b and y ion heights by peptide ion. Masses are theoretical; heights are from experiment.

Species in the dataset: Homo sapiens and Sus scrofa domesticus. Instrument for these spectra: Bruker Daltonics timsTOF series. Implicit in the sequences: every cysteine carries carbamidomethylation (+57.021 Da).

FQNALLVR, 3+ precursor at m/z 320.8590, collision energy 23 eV
500.355; 20.1 (y4)
461.214; 14.3 (b4)
390.177; 59.7 (b3)
387.271; 100.0 (y3)
276.134; 67.4 (b2)
274.187; 34.1 (y2)

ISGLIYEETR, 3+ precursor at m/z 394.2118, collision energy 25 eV
810.399; 20.5 (y6)
697.315; 50.0 (y5)
534.272; 46.6 (y9++)
534.252; 47.9 (y4)
405.209; 100.0 (y3)
371.229; 60.9 (b4)
349.161; 54.8 (y5++)
276.167; 47.9 (y2)
258.145; 50.7 (b3)

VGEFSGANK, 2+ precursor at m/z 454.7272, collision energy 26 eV
809.379; 51.0 (y8)
752.357; 60.0 (y7)
623.315; 100.0 (y6)
476.246; 87.7 (y5)
433.208; 15.5 (b4)
389.214; 49.7 (y4)
332.193; 41.9 (y3)

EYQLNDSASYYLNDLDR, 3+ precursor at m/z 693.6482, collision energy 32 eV
1071.510; 67.1 (y8)
908.447; 59.8 (y7)
893.916; 79.2 (y15++)
763.326; 46.3 (b6)
745.384; 100.0 (y6)
632.300; 91.5 (y5)
518.257; 36.6 (y4)
421.172; 79.2 (b3)